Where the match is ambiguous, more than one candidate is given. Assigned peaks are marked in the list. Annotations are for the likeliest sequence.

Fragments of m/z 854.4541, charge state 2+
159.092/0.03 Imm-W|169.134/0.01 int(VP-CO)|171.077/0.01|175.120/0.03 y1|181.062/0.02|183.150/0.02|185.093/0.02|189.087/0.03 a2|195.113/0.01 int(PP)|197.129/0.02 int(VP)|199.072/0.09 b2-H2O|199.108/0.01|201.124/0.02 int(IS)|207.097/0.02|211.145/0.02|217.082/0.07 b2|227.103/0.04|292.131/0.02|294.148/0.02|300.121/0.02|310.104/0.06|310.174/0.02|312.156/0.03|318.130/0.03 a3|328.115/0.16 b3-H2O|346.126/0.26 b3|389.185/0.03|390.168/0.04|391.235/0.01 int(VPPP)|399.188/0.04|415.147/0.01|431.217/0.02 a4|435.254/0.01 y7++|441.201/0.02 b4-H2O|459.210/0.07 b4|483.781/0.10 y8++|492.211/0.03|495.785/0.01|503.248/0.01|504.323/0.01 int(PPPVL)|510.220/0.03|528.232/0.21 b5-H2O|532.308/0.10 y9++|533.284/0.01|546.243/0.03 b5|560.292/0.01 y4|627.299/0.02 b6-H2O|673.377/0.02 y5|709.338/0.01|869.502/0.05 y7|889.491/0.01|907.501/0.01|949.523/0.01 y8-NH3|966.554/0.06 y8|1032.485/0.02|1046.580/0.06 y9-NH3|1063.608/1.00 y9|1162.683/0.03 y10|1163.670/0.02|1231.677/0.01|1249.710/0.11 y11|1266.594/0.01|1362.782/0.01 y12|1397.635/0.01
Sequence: [Acetyl]-SSEISVPPPVLWAQR, probability 99%
PTMs: acetylation on the N-terminus
Molecular formula: C78H122N20O23
Precursor error: -3.2 ppm
Explained intensity: 81%
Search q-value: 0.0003
Neutral mass: 1706.894 Da
Order not shown by the fragments: S1-S2, P9-V10, W12-Q14

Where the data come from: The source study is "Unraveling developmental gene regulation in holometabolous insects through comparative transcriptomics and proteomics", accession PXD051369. The analysed material came from Bombyx mori. Recorded for this sample: material: whole animal; time: pupa, day 3 post-pupation; stage: pupa. Protease for the digest: trypsin. The instrument was Orbitrap Exploris 480, and the fragmentation method was HCD.